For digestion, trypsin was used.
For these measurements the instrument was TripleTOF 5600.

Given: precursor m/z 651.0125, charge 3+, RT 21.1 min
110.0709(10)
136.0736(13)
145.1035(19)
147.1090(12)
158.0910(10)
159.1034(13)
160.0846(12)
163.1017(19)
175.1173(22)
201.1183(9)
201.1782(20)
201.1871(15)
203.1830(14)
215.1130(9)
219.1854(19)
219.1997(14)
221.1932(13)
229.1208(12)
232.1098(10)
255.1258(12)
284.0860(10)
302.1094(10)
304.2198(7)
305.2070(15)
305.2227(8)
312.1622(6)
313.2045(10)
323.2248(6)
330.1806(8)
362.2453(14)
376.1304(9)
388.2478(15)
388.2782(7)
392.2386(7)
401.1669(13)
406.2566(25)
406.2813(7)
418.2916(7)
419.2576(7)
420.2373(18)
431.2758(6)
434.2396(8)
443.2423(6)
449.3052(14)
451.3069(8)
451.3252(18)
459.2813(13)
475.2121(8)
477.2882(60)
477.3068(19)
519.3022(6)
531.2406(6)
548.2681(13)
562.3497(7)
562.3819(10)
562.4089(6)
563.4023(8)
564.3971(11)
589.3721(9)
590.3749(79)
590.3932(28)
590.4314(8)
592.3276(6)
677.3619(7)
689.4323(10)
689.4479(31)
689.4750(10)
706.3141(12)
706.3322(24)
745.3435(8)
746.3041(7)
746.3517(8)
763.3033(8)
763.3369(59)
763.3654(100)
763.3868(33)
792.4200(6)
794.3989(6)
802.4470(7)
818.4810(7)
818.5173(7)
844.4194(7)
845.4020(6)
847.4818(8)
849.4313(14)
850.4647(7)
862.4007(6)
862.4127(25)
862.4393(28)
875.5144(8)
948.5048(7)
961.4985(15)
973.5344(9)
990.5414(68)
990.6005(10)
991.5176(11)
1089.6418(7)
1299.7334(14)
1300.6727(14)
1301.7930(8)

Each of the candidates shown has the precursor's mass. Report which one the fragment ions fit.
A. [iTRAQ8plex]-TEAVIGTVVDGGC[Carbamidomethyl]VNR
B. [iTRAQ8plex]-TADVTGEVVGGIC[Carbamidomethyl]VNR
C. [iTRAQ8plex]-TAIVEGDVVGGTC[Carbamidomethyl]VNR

Answer C: [iTRAQ8plex]-TAIVEGDVVGGTC[Carbamidomethyl]VNR. Ion types: b and y; matched: 5 for A, 6 for B and 13 for C.

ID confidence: almost certain, 99%
Ions assigned: y1-NH3 (158.09), y1 (175.12), GGTC[Carbamidomethyl] internal (376.13), VEGD internal (401.17), b1 (406.26), a2 (449.31), b2-H2O (459.28), b2 (477.29), y4-NH3 (531.24), y4 (548.27), a3 (562.38), b3 (590.37), b4 (689.45), y6 (706.33), y7-H2O (745.34), y7 (763.37), b5 (818.48), y8-H2O (844.42), y8-NH3 (845.40), y8 (862.41), b6 (875.51), y9 (961.50), b7 (990.54)